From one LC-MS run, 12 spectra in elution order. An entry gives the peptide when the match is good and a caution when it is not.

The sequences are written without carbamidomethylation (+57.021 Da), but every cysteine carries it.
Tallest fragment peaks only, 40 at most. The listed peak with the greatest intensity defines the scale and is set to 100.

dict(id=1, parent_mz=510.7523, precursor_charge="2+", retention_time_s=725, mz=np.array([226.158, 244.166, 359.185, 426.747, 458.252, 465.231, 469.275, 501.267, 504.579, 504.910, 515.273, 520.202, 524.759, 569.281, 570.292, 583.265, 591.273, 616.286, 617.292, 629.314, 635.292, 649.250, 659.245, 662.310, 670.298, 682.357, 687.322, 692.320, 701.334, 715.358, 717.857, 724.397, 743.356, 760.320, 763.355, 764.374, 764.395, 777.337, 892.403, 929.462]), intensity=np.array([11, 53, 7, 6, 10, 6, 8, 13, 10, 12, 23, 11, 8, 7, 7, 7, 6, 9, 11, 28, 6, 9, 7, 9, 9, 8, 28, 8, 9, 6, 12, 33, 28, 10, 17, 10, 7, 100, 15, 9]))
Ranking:
- KEFDAADPK	99%
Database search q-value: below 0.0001 | Neutral mass: 1019.490 Da | Stretches of unproven order: P8-K9
Fragment ions:
| m/z | ion |
|---|---|
| 777.34 | b7 |
| 244.17 | y2 |
| 763.36 | y7 |
| 892.40 | y8 |
| 501.27 | y5 |
| 760.32 | b7-NH3 |
| 616.29 | y6 |
| 662.31 | b6 |
| 359.19 | y3 |
| 591.27 | b5 |

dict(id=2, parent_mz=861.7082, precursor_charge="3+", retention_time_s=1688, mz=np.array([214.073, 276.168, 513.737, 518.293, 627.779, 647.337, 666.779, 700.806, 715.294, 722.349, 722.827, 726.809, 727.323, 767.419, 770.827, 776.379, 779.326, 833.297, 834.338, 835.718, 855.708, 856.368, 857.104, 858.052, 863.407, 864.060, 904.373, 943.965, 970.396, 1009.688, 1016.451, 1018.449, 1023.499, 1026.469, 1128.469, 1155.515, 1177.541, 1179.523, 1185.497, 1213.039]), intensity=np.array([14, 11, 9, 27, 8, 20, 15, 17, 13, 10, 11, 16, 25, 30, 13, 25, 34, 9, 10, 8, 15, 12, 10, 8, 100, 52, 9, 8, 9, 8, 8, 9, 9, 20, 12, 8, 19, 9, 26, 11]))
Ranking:
- TLNEEGTHASDLCEYSEEEITR	90%
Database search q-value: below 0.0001 | Neutral mass: 2582.103 Da | Stretches of unproven order: T1-C13, E19-I20, T21-R22
Fragment ions:
| m/z | ion |
|---|---|
| 863.41 | y7 |
| 779.33 | b14++ |
| 518.29 | y4 |
| 727.32 | b7-H2O |
| 776.38 | y6 |
| 1026.47 | y8 |
| 647.34 | y5 |
| 855.71 | prec-H2O+++ |
| 276.17 | y2 |
| 904.37 | b16++ |
| 513.74 | y8++ |
| 1155.52 | y9 |

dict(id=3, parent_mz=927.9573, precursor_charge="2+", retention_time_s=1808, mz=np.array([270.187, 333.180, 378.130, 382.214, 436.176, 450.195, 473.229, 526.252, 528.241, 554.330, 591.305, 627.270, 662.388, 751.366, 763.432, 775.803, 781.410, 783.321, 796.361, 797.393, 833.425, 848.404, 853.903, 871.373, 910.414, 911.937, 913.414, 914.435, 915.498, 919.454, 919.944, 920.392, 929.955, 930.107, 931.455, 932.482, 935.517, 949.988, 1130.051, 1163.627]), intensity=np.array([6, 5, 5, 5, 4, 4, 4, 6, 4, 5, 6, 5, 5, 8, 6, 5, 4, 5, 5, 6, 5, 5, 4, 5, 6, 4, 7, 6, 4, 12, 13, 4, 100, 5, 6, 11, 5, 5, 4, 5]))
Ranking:
- KDINTEFDETPYALAK	60%
Neutral mass: 1853.900 Da
Fragment ions:
| m/z | ion |
|---|---|
| 919.45 | prec-NH3++ |
| 797.39 | y14-H2O++ |
| 763.43 | y7 |
| 662.39 | y6 |
| 848.40 | b7 |

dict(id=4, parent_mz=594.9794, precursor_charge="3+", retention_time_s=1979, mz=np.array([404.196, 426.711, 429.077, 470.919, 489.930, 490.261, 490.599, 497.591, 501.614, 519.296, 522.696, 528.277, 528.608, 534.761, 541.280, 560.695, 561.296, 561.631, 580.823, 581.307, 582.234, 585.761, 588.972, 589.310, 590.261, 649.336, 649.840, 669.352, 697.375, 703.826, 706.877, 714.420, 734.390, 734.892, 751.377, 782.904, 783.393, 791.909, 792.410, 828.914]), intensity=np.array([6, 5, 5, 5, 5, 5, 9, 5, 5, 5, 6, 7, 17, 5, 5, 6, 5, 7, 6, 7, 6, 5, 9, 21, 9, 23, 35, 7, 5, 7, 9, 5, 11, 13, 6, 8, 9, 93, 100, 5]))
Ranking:
- TVDGIHQILTQMDRR	90%
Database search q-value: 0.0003 | Neutral mass: 1781.916 Da | Stretches of unproven order: G4-I5, I8-M12, D13-R15
Fragment ions:
| m/z | ion |
|---|---|
| 792.41 | y13++ isotope |
| 791.91 | y13++ |
| 649.84 | y10++ isotope |
| 649.34 | y10++ |
| 589.31 | prec-NH3+++ |
| 734.89 | y12++ isotope |
| 734.39 | y12++ |
| 783.39 | y13-NH3++ |
| 588.97 | prec-H2O+++ |
| 782.90 | y13-H2O++ |
| 528.28 | y13+++ |
| 561.63 | y14+++ isotope |
| 669.35 | b12++ |
| 580.82 | y9++ |
| 751.38 | b7 |
| 697.38 | y11-NH3++ |
| 561.30 | y14+++ |

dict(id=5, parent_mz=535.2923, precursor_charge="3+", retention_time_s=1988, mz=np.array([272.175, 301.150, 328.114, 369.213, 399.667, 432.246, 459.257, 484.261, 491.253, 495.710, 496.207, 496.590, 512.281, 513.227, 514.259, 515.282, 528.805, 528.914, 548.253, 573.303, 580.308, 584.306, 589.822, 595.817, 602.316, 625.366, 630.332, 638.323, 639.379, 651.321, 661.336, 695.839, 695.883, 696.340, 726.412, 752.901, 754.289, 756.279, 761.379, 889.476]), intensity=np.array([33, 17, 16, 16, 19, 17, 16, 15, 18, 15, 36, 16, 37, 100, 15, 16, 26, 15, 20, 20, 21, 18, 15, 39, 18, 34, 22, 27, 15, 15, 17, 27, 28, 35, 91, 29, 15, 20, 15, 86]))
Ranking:
- VNSISTIYTLDIHK	99%
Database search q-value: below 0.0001 | Neutral mass: 1602.855 Da | Stretches of unproven order: S5-T6, D11-K14
Fragment ions:
| m/z | ion |
|---|---|
| 726.41 | y6 |
| 889.48 | y7 |
| 595.82 | y10++ |
| 512.28 | y4 |
| 625.37 | y5 |
| 752.90 | y13++ |
| 695.88 | y12++ |
| 602.32 | b6 |
| 584.31 | b6-H2O |
| 301.15 | b3 |

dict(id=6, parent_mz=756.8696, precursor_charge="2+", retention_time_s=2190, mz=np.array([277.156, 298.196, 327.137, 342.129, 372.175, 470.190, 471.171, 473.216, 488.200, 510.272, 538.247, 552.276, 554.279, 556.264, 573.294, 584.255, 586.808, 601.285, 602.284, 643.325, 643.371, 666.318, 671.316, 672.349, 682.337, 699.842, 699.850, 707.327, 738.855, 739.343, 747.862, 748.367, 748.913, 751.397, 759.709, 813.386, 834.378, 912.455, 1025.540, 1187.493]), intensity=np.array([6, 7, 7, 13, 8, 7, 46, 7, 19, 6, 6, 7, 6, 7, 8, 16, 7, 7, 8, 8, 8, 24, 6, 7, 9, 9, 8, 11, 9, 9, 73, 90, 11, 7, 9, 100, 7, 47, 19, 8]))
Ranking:
- QTEELVFNTFER	90%
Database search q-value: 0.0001 | Neutral mass: 1511.725 Da | Stretches of unproven order: Q1-E4, T9-R12
Fragment ions:
| m/z | ion |
|---|---|
| 813.39 | y6 |
| 748.37 | prec-H2O++ isotope |
| 747.86 | prec-H2O++ |
| 912.46 | y7 |
| 471.17 | b4-NH3 |
| 666.32 | y5 |
| 488.20 | b4 |
| 1025.54 | y8 |
| 584.26 | b5-NH3 |
| 342.13 | b3-NH3 |
| 682.34 | b6-H2O |
| 372.18 | internal-EEL |
| 470.19 | b4-H2O |
| 552.28 | y4 |
| 601.29 | b5 |

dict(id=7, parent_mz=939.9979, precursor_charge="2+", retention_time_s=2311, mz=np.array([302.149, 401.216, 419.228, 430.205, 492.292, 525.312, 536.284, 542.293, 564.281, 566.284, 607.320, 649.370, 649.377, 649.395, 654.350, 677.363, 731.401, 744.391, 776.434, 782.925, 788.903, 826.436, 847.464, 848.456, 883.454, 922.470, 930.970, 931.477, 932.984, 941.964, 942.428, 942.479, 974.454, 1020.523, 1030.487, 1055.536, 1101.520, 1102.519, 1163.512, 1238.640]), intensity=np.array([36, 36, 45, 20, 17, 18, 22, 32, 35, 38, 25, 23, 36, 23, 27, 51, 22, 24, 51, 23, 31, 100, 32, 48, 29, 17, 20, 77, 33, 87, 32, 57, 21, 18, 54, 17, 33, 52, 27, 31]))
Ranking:
- ISNNLVEDNLLEHLQK	90%
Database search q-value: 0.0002 | Neutral mass: 1877.981 Da | Stretches of unproven order: S2-N3, N4-L5, E7-L11, H13-K16
Fragment ions:
| m/z | ion |
|---|---|
| 931.48 | prec-NH3++ |
| 542.29 | b5 |
| 1238.64 | y10 |
| 883.45 | y15++ |
| 654.35 | y5 |
| 782.93 | y13++ |
| 525.31 | y4 |
Likely interfering peptide: GPFVYLVAGDNPEVNASK [z=2] - b3 302.15, b4 401.22, b5 564.28, b6 677.36, y7 744.39, b7 776.43, b8 847.46, y11 1101.52

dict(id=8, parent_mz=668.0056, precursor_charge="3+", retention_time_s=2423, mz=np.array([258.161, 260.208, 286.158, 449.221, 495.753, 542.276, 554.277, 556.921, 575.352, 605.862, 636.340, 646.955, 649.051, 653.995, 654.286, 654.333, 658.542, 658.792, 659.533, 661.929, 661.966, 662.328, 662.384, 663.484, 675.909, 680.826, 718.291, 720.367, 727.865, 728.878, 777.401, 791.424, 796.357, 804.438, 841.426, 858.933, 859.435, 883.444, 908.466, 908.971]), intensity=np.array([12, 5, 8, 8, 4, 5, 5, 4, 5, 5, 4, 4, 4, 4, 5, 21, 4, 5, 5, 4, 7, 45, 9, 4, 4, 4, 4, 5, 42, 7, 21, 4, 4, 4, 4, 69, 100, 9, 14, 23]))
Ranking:
- WVYVFPEKDQWTYIK	90%
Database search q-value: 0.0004 | Neutral mass: 2000.995 Da | Stretches of unproven order: P6-K15
Fragment ions:
| m/z | ion |
|---|---|
| 859.44 | y13++ isotope |
| 858.93 | y13++ |
| 662.33 | prec-NH3+++ |
| 727.87 | y11++ |
| 908.97 | y14++ isotope |
| 777.40 | y12++ |
| 654.33 | y10++ |
| 908.47 | y14++ |
| 258.16 | a2 |
| 449.22 | b3 |
| 286.16 | b2 |

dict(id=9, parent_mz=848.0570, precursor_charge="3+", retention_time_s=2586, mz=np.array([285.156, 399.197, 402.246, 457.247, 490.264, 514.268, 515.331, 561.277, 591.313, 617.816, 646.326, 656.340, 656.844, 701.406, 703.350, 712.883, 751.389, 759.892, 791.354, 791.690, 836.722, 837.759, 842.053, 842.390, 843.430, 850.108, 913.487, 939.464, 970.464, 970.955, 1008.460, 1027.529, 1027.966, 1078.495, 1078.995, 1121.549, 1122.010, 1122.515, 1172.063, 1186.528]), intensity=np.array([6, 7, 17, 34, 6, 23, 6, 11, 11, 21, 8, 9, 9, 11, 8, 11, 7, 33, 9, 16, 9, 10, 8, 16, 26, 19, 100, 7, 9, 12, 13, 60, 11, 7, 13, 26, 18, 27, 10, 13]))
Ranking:
- AVESTDGM[+15.9949]TADWVHLPYDFLMK	35%
- AVESTDGMTADWVHLPYDFLM[+15.9949]K	25%
The peaks do not settle the modification site.
Neutral mass: 2541.149 Da
Fragment ions, taking the likeliest candidate:
| m/z | ion |
|---|---|
| 1122.52 | y19++ isotope |
| 1122.01 | y19++ |
| 842.39 | prec-NH3+++ |
| 791.69 | y20+++ isotope |
| 1186.53 | y20++ |
| 1079.00 | y18++ isotope |
| 1027.97 | y17++ |
| 791.35 | y20+++ |
| 970.46 | y16++ |
| 842.05 | prec-H2O+++ |
| 1078.50 | y18++ |
Likely interfering peptide: YVINTSTNNIIGNINPDWIGGIR [z=3] - y4 402.25, b4 490.26, y5 515.33, b5 591.31, y6 701.41, y8 913.49, y9 1027.53

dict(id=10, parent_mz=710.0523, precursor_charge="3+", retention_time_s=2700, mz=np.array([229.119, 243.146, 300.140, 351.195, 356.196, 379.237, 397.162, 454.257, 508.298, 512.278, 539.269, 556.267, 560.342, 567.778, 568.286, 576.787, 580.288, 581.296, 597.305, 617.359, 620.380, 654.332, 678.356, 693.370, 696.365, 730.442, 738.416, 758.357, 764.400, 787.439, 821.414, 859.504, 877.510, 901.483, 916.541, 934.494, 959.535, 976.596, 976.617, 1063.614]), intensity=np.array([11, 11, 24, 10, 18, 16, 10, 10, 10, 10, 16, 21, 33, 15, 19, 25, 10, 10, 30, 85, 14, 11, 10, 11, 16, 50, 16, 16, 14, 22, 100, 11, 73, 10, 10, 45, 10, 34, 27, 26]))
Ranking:
- LGANEAPPAIMSVFIGAQLTK	99%
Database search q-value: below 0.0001 | Neutral mass: 2127.135 Da | Stretches of unproven order: L1-N4, E5-A6, P8-A9, A17-K21
Fragment ions:
| m/z | ion |
|---|---|
| 821.41 | b9 |
| 617.36 | y6 |
| 877.51 | y8 |
| 730.44 | y7 |
| 934.49 | b10 |
| 976.60 | y9 |
| 560.34 | y5 |
| 597.31 | internal-PPAIMS |
| 1063.61 | y10 |
| 556.27 | b6 |
| 356.20 | b4 |
| 738.42 | y14++ |
| 859.50 | y8-H2O |

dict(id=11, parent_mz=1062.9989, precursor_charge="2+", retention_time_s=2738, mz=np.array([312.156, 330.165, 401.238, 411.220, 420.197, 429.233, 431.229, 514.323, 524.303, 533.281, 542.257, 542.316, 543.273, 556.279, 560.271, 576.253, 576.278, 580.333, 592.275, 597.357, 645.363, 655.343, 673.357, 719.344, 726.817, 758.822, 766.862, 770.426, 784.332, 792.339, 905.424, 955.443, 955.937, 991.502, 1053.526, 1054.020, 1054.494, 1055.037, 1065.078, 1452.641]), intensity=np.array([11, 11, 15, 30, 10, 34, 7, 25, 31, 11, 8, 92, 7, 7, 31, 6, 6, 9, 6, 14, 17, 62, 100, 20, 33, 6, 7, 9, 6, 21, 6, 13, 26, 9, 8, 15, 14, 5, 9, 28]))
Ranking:
- LESVIMPGMDFWGELGGMR	99%
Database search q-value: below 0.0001 | Neutral mass: 2123.983 Da | Stretches of unproven order: L1-S3, P7-F11, G13-E14, G16-R19
Fragment ions:
| m/z | ion |
|---|---|
| 673.36 | b6 |
| 542.32 | b5 |
| 655.34 | b6-H2O |
| 429.23 | b4 |
| 726.82 | y13++ |
| 524.30 | b5-H2O |
| 411.22 | b4-H2O |
| 1452.64 | y13 |
| 514.32 | a5 |
| 792.34 | y14++ |
| 719.34 | y7 |
| 645.36 | a6 |
| 401.24 | a4 |
| 1054.49 | prec-NH3++ |
| 330.17 | b3 |
| 533.28 | y5 |
| 312.16 | b3-H2O |
| 420.20 | y4 |
| 431.23 | internal-SVIM |
| 905.42 | y8 |

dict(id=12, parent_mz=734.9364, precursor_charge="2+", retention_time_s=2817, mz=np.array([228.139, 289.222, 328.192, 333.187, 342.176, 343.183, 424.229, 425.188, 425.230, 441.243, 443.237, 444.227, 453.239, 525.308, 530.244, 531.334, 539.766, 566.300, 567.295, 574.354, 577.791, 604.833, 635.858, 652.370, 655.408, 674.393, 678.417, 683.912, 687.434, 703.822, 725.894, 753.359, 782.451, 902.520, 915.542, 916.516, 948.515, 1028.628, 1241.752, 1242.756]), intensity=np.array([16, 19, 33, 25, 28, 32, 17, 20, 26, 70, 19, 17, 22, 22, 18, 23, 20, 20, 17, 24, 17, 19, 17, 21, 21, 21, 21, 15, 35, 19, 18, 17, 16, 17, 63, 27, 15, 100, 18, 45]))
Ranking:
- NLNVLDIISLINK	99%
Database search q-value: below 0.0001 | Neutral mass: 1467.858 Da | Stretches of unproven order: N1-L2, D6-I7, S9-K13
Fragment ions:
| m/z | ion |
|---|---|
| 1028.63 | y9 |
| 441.24 | b4 |
| 915.54 | y8 |
| 687.43 | y6 |
| 342.18 | b3 |
| 574.35 | y5 |
| 1241.75 | y11 |
| 782.45 | b7 |

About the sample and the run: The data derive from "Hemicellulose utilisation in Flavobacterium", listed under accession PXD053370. Sample species: Flavobacterium sp. F52. Recorded for this sample: strain: DSM2064 (UW101); material: whole cells; medium: minimal A medium with xyloglucan. Digestion protease: trypsin. Instrument = Orbitrap Fusion.